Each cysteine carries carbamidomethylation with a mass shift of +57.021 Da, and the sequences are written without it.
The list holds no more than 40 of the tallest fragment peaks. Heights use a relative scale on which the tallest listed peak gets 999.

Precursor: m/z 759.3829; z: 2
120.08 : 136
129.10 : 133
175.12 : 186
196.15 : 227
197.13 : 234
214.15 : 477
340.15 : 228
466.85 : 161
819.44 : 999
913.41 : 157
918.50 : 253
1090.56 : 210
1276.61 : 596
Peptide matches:
1. QLDAGDVPFEIGTR: 90%
Modified residues: none | Chemical formula: C66H104N18O23 | Share of listed intensity explained: 83% | Backbone bonds with an ion: 5 of 13 | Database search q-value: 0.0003
Fragment assignments:
120.08 : 136 immonium F
129.10 : 133 unknown
175.12 : 186 y(1)
196.15 : 227 unknown
197.13 : 234 internal-VP
214.15 : 477 a(2)
340.15 : 228 b(3)-NH3
466.85 : 161 unknown
819.44 : 999 y(7)
913.41 : 157 unknown
918.50 : 253 y(8)
1090.56 : 210 y(10)
1276.61 : 596 y(12)

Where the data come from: The analysed material came from Microbacterium sp. Recorded for this sample: strain: HG3. Digestion enzyme: trypsin. The instrument was Q Exactive HF.